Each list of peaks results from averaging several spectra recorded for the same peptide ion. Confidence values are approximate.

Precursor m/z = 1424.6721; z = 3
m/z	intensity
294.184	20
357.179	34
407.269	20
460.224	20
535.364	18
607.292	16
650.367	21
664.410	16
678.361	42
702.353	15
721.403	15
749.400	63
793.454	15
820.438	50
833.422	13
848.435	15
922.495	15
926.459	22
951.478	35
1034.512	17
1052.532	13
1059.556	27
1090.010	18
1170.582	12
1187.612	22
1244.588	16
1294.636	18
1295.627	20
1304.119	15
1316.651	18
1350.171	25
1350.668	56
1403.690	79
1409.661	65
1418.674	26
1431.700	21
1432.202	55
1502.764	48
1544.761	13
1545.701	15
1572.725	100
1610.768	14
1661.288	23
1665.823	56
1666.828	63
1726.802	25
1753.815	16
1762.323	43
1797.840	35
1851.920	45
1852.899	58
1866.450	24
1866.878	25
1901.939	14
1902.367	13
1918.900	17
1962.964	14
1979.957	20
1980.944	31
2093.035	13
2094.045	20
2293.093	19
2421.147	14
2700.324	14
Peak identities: 294.184 = y(2) | 407.269 = y(3) | 535.364 = y(4) | 664.410 = y(5) | 793.454 = y(6) | 922.495 = y(7) | 1059.556 = y(8) | 1187.612 = y(9) | 1316.651 = y(10) | 1403.690 = y(11) | 702.353 = y(11)++ | 1502.764 = y(12) | 1665.823 = y(13) | 833.422 = y(13)++ | 1851.920 = y(14) | 926.459 = y(14)++ | 1979.957 = y(15) | 2093.035 = y(16) | 2700.324 = y(21) | 1350.668 = y(21)++ | 1432.202 = y(22)++ | 1610.768 = y(25)++ | 1661.288 = y(26)++ | 1726.802 = y(27)++ | 1762.323 = y(28)++ | 1797.840 = y(29)++ | 357.179 = b(3) | 678.361 = b(6) | 749.400 = b(7) | 820.438 = b(8) | 951.478 = b(9) | 1052.532 = b(10) | 1294.636 = b(12) | 1409.661 = b(13) | 1572.725 = b(14) | 2293.093 = b(20) | 2421.147 = b(21) | 1304.119 = b(22)++ | 1170.582 = y(9)-NH3 | 1962.964 = y(15)-NH3 | 1034.512 = b(10)-H2O | 1753.815 = b(16)-NH3 | 1980.944 = b(33)-H2O++ | 650.367 = a(6) | 721.403 = a(7) | 1418.674 = parent-H2O+++ | 1295.627 = b(12) isotope | 1666.828 = y(13) isotope | 1852.899 = y(14) isotope | 2094.045 = y(16) isotope
Possible sequences: {"INELAHAAMTNQDYPTFN[Deamidated]FLQWYVSEQHEEEKLFK": "98%"}
Modified residues: deamidation on N18
Monoisotopic mass: 4270.9946 Da
Bond coverage: 24 of 34
Species: Escherichia coli

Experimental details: This sample is of Escherichia coli origin. The technique used to fragment the peptides was HCD.